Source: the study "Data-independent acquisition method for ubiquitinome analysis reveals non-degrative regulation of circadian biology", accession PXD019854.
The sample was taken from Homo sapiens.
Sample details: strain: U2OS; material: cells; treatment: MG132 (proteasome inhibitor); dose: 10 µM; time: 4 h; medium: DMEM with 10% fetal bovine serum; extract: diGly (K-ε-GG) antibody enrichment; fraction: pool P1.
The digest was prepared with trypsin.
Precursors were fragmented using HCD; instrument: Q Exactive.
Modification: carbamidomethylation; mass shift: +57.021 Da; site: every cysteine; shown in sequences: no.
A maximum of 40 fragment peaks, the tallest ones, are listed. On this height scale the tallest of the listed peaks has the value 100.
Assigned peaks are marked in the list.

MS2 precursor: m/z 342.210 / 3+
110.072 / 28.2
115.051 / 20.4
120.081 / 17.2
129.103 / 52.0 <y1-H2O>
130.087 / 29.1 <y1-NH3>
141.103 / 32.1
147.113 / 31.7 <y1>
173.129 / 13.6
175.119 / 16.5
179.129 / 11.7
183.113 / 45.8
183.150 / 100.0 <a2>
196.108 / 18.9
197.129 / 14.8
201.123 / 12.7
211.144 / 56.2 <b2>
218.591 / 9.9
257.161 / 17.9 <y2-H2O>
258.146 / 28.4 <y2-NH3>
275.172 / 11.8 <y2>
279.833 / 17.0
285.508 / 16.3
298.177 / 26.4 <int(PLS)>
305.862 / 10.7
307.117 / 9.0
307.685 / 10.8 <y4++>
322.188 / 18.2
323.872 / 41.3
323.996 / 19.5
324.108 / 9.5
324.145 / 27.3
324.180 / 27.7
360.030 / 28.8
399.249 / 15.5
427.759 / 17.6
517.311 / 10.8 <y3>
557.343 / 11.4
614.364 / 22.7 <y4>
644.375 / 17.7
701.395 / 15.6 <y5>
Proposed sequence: LPLSPK(gg)QK
Estimated confidence: near certain
PTMs: a diglycine remnant of ubiquitin on K6
Formula: C46H81N13O13
Bonds covered: 6 of 7
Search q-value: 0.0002
Precursor neutral mass: 1023.608 Da
Order not shown by the fragments: L1-P2